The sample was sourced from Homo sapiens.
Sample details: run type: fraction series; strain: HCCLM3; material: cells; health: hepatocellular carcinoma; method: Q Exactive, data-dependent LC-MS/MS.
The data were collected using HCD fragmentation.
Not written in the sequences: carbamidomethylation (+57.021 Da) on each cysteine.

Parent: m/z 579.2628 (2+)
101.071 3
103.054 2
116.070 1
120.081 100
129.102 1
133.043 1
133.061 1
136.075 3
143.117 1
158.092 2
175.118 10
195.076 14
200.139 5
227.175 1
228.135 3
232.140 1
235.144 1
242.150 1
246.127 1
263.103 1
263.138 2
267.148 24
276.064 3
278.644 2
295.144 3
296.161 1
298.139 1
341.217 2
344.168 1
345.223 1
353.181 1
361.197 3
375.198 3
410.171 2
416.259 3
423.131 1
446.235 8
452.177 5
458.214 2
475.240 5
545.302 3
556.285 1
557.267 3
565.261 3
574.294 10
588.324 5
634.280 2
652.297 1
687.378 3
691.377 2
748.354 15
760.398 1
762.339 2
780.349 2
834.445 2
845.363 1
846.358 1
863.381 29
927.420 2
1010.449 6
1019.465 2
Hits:
1. FFDCLNWR, probability 0.99
PTMs: only the fixed ones | Molecular formula: C54H72N14O13S | Monoisotopic mass: 1156.5124 Da | Precursor error: -1.2 ppm | Source protein: CCR4-NOT transcription complex subunit 2 (CNOT2, Q9NZN8) | Species: Homo sapiens | Precursor neutral mass: 1156.511 Da | Order not shown by the fragments: none
Fragment assignments:
120.081: immonium F
133.043: immonium C(cam)
158.092: y(1)-NH3
175.118: y(1)
200.139: LN-CO internal
228.135: LN internal
263.103: FD internal
267.148: a(2)
276.064: DC internal
295.144: b(2)
344.168: y(2)-NH3
361.197: y(2)
410.171: b(3)
423.131: FDC internal
458.214: y(3)-NH3
475.240: y(3)
588.324: y(4)
748.354: y(5)
845.363: y(6)-H2O
846.358: y(6)-NH3
863.381: y(6)
1010.449: y(7)